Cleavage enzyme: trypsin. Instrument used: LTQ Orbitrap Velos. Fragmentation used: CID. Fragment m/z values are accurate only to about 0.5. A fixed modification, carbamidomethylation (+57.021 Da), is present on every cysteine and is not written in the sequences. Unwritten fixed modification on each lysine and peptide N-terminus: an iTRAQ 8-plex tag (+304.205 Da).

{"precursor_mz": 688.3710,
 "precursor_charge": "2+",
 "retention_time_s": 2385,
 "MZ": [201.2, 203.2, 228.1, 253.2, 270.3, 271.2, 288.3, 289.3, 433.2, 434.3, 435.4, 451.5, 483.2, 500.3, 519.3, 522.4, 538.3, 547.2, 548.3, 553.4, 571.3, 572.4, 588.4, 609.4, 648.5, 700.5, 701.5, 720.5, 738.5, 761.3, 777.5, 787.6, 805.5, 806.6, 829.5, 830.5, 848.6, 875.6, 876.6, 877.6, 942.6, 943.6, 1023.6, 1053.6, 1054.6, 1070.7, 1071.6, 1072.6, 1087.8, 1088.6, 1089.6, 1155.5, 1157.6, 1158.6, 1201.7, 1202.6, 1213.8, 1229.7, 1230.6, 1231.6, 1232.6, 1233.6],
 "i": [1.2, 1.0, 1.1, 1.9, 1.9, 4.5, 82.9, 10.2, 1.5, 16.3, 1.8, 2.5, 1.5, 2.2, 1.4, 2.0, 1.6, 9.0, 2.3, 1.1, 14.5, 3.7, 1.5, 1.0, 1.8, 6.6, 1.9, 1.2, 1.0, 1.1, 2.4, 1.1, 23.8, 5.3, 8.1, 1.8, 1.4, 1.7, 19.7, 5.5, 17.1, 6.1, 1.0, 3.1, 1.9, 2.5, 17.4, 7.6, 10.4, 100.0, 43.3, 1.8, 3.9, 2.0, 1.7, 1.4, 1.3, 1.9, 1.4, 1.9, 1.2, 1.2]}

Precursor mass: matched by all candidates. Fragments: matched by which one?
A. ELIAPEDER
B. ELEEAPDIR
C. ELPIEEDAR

It is B, ELEEAPDIR.

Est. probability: 0.99
Peak annotations:
* 288.3 = y2
* 500.3 = y4
* 571.3 = y5
* 700.5 = y6
* 829.5 = y7
* 942.6 = y8
* 434.3 = b1
* 547.2 = b2
* 805.5 = b4
* 876.6 = b5
* 1088.6 = b7
* 271.2 = y2-NH3
* 1070.7 = b7-H2O
* 1071.6 = b7-NH3
* 777.5 = a4
* 435.4 = b1 iso1
* 548.3 = b2 iso1
* 572.4 = y5 iso1
* 701.5 = y6 iso1
* 806.6 = b4 iso1
* 830.5 = y7 iso1
* 877.6 = b5 iso1
* 943.6 = y8 iso1
* 1072.6 = b7-NH3 iso1
* 1089.6 = b7 iso1